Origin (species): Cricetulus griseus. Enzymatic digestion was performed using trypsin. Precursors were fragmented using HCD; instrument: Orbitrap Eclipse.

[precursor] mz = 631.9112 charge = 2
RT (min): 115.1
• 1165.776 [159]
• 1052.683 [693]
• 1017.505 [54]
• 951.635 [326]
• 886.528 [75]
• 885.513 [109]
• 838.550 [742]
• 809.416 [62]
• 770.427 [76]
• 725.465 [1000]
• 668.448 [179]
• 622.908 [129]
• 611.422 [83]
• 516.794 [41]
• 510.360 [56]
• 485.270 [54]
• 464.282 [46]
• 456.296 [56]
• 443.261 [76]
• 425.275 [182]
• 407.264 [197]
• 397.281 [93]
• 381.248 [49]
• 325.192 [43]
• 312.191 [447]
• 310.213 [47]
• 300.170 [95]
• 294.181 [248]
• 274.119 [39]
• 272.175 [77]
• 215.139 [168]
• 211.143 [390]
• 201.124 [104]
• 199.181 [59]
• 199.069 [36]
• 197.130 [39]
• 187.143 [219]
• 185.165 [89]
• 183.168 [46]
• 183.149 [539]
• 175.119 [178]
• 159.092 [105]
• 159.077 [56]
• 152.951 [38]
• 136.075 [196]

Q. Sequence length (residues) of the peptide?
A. Peptide length = 12 residues.

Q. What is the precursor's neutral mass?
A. Using (m/z − 1.00728) × 2, the mass is 1261.808 Da.

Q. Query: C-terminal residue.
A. R, arginine.

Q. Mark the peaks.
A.
y1: 175.119
y5: 611.422
y6: 668.448
y7: 725.465
y8: 838.550
y9: 951.635
y10: 1052.683
b2: 211.143
b3: 312.191
b4: 425.275
b3-H2O: 294.181
b4-H2O: 407.264
a2: 183.149
a4: 397.281
parent-H2O 2+: 622.908
LT-CO internal: 187.143
LT-H2O internal: 197.130
LT internal: 215.139
GPLL internal: 381.248

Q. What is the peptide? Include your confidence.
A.
#1 PLTILGGPLLLR | 0.99